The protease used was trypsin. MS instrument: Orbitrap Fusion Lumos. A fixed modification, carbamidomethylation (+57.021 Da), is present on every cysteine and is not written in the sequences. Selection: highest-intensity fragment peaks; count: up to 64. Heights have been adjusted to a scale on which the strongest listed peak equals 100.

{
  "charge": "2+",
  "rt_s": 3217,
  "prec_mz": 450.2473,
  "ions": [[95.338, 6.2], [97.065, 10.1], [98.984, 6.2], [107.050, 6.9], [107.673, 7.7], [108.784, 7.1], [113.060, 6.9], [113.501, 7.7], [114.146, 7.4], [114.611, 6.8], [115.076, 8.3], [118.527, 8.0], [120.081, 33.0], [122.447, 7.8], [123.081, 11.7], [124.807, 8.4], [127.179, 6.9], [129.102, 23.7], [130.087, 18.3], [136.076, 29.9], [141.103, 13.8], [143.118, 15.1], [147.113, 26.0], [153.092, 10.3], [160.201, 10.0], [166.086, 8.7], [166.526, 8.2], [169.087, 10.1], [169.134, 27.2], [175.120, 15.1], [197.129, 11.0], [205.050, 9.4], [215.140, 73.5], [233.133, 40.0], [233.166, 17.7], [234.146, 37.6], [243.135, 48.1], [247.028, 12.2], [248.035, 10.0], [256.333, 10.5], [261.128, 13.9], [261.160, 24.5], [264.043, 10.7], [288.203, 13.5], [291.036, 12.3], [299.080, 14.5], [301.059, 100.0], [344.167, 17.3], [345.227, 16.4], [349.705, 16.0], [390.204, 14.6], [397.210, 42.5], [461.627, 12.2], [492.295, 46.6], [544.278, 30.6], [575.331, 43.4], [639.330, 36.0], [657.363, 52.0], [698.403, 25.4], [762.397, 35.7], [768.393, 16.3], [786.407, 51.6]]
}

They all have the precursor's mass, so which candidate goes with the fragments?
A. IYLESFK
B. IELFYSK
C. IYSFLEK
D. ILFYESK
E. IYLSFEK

IELFYSK, labeled B. Matches among the b and y ions: 2 for A, 7 for B, 2 for C, 3 for D and 2 for E.

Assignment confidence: firm, 99%
Annotation: {"120.081": "imm(F)", "129.102": "y1-H2O", "130.087": "y1-NH3", "136.076": "imm(Y)", "147.113": "y1", "215.140": "a2", "234.146": "y2", "243.135": "b2", "390.204": "int. ELF", "397.210": "y3", "544.278": "y4", "657.363": "y5", "768.393": "y6-H2O", "786.407": "y6"}